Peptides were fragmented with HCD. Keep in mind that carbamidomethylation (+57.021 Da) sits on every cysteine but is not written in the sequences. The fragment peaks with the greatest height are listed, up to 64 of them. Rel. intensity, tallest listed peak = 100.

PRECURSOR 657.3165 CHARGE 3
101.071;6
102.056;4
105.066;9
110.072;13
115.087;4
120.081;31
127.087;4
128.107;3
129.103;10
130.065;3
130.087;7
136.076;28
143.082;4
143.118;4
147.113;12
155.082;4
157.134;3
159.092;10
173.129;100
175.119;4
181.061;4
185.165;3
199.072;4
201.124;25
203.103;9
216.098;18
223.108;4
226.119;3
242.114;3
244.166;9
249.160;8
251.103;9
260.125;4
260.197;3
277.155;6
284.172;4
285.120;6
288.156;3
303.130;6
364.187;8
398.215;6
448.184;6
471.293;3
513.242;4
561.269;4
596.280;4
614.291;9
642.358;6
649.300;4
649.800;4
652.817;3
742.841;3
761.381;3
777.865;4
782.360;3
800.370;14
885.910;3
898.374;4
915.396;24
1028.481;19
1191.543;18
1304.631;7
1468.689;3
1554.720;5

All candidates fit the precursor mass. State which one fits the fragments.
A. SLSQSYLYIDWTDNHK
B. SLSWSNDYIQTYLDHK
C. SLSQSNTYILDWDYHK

The answer is A. Compare the matched b and y ions: 16 for A, 5 for B and 6 for C.

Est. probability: 99%
Labelled peaks:
101.071: imm(Q)
110.072: imm(H)
129.103: y1-H2O
130.087: y1-NH3
136.076: imm(Y)
147.113: y1
159.092: imm(W)
173.129: a2
201.124: b2
216.098: internal SQ
223.108: internal SY-CO
249.160: internal YL-CO
251.103: internal SY
277.155: internal YL
284.172: y2
285.120: internal SQS-H2O
288.156: b3
303.130: internal SQS
364.187: internal SYL
398.215: y3
513.242: y4
596.280: y9 2+
614.291: y5
652.817: y10 2+
761.381: b7-H2O
777.865: y12 2+
782.360: y6-H2O
800.370: y6
898.374: y7-NH3
915.396: y7
1028.481: y8
1191.543: y9
1304.631: y10
1554.720: y12